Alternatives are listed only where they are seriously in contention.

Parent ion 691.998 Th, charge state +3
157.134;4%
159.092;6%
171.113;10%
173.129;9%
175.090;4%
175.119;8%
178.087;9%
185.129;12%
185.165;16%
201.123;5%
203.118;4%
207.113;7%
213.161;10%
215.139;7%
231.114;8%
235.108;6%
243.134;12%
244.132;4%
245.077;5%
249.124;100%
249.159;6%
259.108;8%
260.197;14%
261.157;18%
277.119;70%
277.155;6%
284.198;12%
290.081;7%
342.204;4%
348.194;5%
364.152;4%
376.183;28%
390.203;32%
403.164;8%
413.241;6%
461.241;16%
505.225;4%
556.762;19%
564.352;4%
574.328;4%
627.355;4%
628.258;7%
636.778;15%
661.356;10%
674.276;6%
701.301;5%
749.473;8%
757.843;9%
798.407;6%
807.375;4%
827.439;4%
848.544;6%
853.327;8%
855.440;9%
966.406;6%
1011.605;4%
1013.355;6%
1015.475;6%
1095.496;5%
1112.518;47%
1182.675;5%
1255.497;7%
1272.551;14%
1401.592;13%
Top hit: [Acetyl]-AYLAVIEC[Carbamidomethyl]PC[Carbamidomethyl]GHSANEIK, more likely than not, 80%
Observed mass: 2072.972 Da
Annotation: 249.124 (a2+), 277.119 (b2+), 1112.518 (y10+), 390.203 (b3+), 556.762 (y10++), 461.241 (b4+), 185.165 (internal VI-CO), 636.778 (y11++), 1272.551 (y11+), 260.197 (y2+), 1401.592 (y12+), 243.134 (internal IE), 284.198 (internal LAV), 185.129 (internal LA), 661.356 (y6+), 171.113 (internal AV), 213.161 (internal VI), 855.440 (y8+), 757.843 (y13++), 259.108 (b2-H2O+), 403.164 (internal IEC[Carbamidomethyl]), 215.139 (internal IE-CO), 290.081 (internal EC[Carbamidomethyl]), 277.155 (internal YL), 798.407 (y7+), 249.159 (internal YL-CO), 1015.475 (y9+), 413.241 (internal AVIE), 1095.496 (y10-NH3+), 348.194 (internal YLA), 701.301 (y12++), 157.134 (internal LA-CO), 807.375 (y14++), 342.204 (internal VIE)

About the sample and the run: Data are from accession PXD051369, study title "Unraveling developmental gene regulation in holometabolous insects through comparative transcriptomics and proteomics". The sample under study is from Bombyx mori. Sample conditions: material: whole animal; time: egg, freshly laid (white); stage: egg. Protease for the digest: trypsin. Data were collected with HCD fragmentation on Orbitrap Exploris 480.